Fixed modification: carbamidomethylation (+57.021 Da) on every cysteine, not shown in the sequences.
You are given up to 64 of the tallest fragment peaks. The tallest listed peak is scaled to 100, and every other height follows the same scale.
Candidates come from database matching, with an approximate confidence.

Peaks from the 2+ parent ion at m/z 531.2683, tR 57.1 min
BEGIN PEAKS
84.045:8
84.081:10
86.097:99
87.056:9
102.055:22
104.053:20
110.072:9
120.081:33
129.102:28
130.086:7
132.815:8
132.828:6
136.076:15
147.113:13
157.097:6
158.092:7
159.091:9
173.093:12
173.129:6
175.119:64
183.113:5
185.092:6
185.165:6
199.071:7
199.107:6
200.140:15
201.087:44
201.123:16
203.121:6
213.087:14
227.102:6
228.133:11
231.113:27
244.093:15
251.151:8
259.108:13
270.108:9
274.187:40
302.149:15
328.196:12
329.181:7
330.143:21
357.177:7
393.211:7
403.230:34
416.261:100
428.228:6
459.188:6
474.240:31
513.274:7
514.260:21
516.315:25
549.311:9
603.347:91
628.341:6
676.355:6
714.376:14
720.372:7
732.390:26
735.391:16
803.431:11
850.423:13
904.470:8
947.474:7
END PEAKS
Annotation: a1 84.045; imm(L/I) 86.097; imm(E) 102.055; imm(F) 120.081; y1-NH3 158.092; int AE-CO 173.093; int SL-CO 173.129; y1 175.119; int SL-H2O 183.113; int AE 201.087; int SL 201.123; a2 231.113; b2 259.108; y2 274.187; a3 302.149; b3 330.143; y7-H2O 2+ 393.211; y3 403.230; b4 459.188; y4 516.315; y5 603.347; y6-H2O 714.376; y6 732.390; y7 803.431
Possible sequences: {"[-17.0265]-QFAESLEVR": 0.99}
Modifications: cyclisation to pyroglutamate on the N-terminus | Elemental formula: C47H72N12O16 | Error: +2.9 ppm | Share of listed intensity explained: 56% | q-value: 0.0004 | Protein match: Serine carboxypeptidase (PSYICH_LOCUS3884, A0A9P0CPU7) | Protein positions: 271-279 | Residues the ladder does not order: Q1-F2

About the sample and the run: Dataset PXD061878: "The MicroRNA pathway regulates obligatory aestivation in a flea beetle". Organism of origin: Psylliodes chrysocephalus. Sample conditions: material: whole body, adult females (pool of 4). Enzyme used for proteolysis: trypsin. The spectra come from Q Exactive, and fragmentation was by HCD.